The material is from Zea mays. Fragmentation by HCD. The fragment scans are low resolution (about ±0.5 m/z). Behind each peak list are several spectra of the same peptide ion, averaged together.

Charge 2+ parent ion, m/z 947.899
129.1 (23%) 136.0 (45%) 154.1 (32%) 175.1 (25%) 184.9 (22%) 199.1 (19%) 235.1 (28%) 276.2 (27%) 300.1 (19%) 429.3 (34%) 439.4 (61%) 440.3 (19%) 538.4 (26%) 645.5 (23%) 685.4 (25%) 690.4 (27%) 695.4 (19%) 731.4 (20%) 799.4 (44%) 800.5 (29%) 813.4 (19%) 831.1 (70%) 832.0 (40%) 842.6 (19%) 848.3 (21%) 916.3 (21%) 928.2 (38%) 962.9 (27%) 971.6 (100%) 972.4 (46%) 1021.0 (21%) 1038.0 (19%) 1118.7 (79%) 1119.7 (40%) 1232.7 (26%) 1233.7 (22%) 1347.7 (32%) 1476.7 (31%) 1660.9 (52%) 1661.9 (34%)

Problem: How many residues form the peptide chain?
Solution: Residue count: 16.

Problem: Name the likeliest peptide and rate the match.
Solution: SM[Oxidation]PSEDNFGDNFVYTR (0.99)

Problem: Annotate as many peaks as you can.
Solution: 136.0: imm Y; 175.1: y1; 235.1: b2; 276.2: y2; 439.4: y3; 440.3: y3 M+1; 538.4: y4; 685.4: y5; 799.4: y6; 800.5: y6 M+1; 831.1: y14^2; 971.6: y8; 972.4: y8 M+1; 1118.7: y9; 1119.7: y9 M+1; 1232.7: y10; 1233.7: y10 M+1; 1347.7: y11; 1476.7: y12; 1660.9: y14; 1661.9: y14 M+1

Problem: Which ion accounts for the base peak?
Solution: Assignment for m/z 971.6: y8, i.e. the last 8 residues (GDNFVYTR), charge 1+.

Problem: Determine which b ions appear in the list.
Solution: b2.

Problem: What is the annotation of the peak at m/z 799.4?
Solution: For m/z 799.4, the assignment is y6: the last 6 residues (NFVYTR), charge 1+.